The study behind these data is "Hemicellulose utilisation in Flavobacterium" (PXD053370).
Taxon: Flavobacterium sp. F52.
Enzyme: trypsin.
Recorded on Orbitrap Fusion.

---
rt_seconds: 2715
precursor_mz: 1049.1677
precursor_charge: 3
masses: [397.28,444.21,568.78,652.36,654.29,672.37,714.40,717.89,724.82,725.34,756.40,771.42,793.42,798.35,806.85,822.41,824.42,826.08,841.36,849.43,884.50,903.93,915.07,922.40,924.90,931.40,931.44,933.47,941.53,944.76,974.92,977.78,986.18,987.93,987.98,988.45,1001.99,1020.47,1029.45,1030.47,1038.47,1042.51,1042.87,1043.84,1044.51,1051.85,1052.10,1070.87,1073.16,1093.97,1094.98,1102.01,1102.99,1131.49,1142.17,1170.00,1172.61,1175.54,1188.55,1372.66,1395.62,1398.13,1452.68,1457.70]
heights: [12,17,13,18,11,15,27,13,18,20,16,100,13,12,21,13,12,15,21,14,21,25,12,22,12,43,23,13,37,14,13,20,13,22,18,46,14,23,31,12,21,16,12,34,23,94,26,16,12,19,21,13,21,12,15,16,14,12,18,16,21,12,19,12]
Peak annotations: y6 714.40, b12^2 724.82, y7 771.42, b14-17^2 841.36, y15^2 849.43, y8 884.50, b15-18^2 922.40, b15^2 931.40, y9 941.53, b16^2 987.93, b17-18^2 1029.45, b17^2 1038.47, b18-18^2 1093.97, b18^2 1102.99, b19^2 1131.49
Interpretation: YHETGIFDENEIYSYITEGIGEDILPK (90%)
Modified residues: none
Theoretical neutral mass: 3144.4815 Da
Bond coverage: 8 of 26
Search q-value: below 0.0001
Order taken from the database: Y1-I12, Y13-Y15, E22-K27